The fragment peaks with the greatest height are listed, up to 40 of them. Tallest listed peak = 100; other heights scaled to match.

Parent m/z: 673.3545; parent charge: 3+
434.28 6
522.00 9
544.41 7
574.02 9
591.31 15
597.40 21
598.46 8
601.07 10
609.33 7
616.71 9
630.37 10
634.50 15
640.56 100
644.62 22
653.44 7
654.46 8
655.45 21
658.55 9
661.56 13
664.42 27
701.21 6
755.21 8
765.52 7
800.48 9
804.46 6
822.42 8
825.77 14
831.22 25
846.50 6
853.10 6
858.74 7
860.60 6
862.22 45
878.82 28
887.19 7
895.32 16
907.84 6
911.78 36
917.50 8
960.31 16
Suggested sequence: VPVDVEAIHADLMSLSGHK [firm, 99%]
PTMs: none; Error: +5.6 ppm; Intensity explained: 39%; Cleavages seen: 7 of 18; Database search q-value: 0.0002; Protein match: Cysteine desulfurase IscS (iscS, A0A1E7YX73); Order taken from the database: E6-D11, M13-K19
Labelled peaks: 574.02 (b11++); 630.37 (b12++); 640.56 (y18+++); 755.21 (y14++); 804.46 (y15++); 853.10 (y16-H2O++); 862.22 (y16++); 911.78 (y17++); 960.31 (y18++ or b9)

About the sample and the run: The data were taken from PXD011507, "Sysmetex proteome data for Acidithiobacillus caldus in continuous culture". Sample: Acidithiobacillus caldus. Reference proteome of the acidophilic sulfur-oxidising bacterium Acidithiobacillus caldus grown axenically in continuous culture, part of a biomining project studying planktonic and biofilm cells of single and mixed acidophile cultures on chalcopyrite. Experimental condition: strain: DSM 8584; genome: GCF_000175575.2; setting: axenic continuous culture, 38 °C; medium: Mackintosh basal salt medium with 5 mM potassium tetrathionate, pH 2.0. Peptides were generated by digestion with trypsin. Peptides were fragmented with CID and the spectra were recorded on LTQ Orbitrap Elite. Fragment masses are of low resolution, good to about 0.5 m/z.